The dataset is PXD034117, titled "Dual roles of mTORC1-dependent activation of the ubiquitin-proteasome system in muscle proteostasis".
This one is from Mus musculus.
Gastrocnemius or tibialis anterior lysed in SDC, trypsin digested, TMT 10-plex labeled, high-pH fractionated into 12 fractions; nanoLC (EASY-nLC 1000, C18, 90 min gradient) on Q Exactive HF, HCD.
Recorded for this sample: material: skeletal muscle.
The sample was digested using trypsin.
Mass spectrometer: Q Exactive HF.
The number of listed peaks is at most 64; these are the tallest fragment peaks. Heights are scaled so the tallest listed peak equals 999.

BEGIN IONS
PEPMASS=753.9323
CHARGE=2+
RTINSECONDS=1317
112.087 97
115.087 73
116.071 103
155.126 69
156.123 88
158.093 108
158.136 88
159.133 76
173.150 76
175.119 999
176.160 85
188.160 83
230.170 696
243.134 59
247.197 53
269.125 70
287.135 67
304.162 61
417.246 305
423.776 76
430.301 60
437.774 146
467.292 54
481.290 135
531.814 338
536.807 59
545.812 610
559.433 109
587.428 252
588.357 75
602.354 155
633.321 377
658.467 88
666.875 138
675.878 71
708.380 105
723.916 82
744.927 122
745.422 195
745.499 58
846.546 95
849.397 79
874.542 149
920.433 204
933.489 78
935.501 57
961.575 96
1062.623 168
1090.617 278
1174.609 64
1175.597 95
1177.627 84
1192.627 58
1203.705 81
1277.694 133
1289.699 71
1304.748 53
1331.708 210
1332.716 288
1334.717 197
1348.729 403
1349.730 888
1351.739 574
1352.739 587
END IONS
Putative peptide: [+229.1629]-K[+229.1629]ASESELER (very strong)
Mods: a TMT 6/10/11-plex tag on the N-terminus and a TMT 6/10/11-plex tag on K1
Molecular formula: C58[13C]8H113N15[15N]2O22
Precursor error: +3.0 ppm
Measured neutral mass: 1505.850 Da
Marked peaks: 175.119 y1, 304.162 y2, 417.246 y3, 633.321 y5, 849.397 y7, 920.433 y8, 587.428 b1, 658.467 b2, 745.499 b3, 874.542 b4, 437.774 b4++, 961.575 b5, 481.290 b5++, 1090.617 b6, 545.812 b6++, 1203.705 b7, 602.354 b7++, 666.875 b8++, 158.093 y1-NH3, 287.135 y2-NH3, 536.807 b6-H2O++, 559.433 a1, 846.546 a4, 1062.623 a6, 744.927 parent-H2O++, 745.422 parent-NH3++, 243.134 int EL, 112.087 R-NH3 immonium, 230.170 cleaved tag